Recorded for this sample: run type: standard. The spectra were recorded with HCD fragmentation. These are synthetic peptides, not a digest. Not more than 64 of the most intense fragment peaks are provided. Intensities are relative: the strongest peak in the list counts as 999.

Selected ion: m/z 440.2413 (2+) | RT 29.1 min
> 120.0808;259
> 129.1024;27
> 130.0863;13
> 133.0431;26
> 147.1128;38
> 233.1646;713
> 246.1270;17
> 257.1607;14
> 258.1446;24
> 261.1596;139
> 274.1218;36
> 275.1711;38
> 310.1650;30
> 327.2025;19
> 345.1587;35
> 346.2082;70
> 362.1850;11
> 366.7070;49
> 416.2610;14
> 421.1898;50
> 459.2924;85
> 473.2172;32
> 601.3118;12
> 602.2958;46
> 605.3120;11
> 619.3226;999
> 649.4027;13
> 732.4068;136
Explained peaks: 619.32 y5, 233.16 a2, 120.08 immonium F, 261.16 b2, 732.41 y6, 459.29 y4, 346.21 y3, 421.19 b3, 366.71 y6^2, 602.30 y5-NH3, 275.17 y2, 147.11 y1, 274.12 int. IC[Carbamidomethyl], 345.16 int. C[Carbamidomethyl]LA, 473.22 int. C[Carbamidomethyl]LAQ, 310.17 y5^2, 129.10 y1-H2O, 133.04 immonium C(cam), 258.14 y2-NH3, 246.13 int. IC[Carbamidomethyl]-CO, 257.16 y2-H2O, 130.09 y1-NH3, 605.31 b5
Putative peptide: FIC[Carbamidomethyl]LAQK
Probability correct: 99%
Modifications: carbamidomethylation on C3
Monoisotopic mass: 878.4684 Da
Share of listed intensity explained: 98%
Backbone bonds with an ion: 6 of 6
Neutral mass: 878.468 Da